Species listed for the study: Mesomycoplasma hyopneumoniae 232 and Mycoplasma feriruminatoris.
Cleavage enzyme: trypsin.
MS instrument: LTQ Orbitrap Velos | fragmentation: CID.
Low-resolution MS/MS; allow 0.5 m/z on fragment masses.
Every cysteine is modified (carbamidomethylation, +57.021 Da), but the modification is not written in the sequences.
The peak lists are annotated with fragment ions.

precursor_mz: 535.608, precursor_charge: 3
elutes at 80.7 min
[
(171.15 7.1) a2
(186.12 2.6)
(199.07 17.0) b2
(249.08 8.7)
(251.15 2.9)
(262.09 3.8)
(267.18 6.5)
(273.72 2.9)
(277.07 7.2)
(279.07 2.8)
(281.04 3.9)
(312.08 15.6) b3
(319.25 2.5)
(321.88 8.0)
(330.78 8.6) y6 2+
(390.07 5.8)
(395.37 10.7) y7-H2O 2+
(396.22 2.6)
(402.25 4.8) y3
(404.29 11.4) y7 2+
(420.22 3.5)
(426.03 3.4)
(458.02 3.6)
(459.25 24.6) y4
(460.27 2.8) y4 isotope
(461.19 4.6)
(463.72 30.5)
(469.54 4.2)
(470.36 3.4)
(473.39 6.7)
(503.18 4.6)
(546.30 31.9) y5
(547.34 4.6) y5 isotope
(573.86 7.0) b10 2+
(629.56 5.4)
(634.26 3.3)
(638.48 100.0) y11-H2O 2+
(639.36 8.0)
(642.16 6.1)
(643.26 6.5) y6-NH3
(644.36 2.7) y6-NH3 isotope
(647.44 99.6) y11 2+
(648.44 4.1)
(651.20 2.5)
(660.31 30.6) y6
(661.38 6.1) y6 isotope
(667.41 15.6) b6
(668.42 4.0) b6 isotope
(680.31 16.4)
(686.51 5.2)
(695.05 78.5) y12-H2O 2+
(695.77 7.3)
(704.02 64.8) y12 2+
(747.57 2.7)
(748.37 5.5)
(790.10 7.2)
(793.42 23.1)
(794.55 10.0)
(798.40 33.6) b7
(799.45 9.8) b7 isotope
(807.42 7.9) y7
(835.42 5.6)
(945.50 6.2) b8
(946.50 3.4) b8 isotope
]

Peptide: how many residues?
14 amino acid residues.

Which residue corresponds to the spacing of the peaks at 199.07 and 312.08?
Observed difference: 113.01. Matching residue: leucine or isoleucine (L/I). Residue mass: 113.08.

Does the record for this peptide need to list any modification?
None to report.

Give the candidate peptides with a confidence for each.
VVIPEEMFNSGNIR
Posterior probability: 99%

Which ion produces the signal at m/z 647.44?
The peak at m/z 647.44 comes from y11 2+, that is, the last 11 residues (PEEMFNSGNIR), charge 2+.

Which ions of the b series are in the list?
b2, b3, b6, b7, b8 and b10.